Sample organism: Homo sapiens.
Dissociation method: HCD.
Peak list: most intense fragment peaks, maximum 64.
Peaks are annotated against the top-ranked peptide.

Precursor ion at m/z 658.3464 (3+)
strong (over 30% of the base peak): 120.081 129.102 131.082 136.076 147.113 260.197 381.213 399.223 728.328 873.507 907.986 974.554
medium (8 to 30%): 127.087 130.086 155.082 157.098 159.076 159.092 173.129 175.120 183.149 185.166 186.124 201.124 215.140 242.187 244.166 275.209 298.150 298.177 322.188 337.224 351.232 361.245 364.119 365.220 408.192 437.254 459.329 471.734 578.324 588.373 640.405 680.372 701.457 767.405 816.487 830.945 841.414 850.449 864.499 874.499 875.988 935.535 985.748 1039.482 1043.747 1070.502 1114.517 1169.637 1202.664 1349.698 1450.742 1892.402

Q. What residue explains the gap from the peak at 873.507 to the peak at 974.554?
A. The spacing comes out at 101.047. That corresponds to threonine (T), residue mass 101.048.

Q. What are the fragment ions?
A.
147.11  y1 +K
275.21  y2 +K
459.33  y4 +AL
588.37  y5 +E
701.46  y6 +L
351.23  y6²⁺
816.49  y7 +D
873.51  y8 +G
437.25  y8²⁺
974.55  y9 +T
1202.66  y11 +DL
1349.70  y12 +M(+15.99)
1450.74  y13 +T
830.95  y15²⁺ +PI
907.99  y17²⁺ +PG
159.08  b2 +SA
129.10  y1-H2O
130.09  y1-NH3
850.45  y16-H2O²⁺
875.99  y17-CH4SO²⁺
131.08  a2
364.12  int TM(+15.99)D
365.22  int PGPI

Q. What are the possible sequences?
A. SAPGPITM(+15.99)DLTGDLEALKK
Confidence: very high

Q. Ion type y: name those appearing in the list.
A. y1, y2, y4, y5, y6, y7, y8, y9, y11, y12, y13, y15 and y17.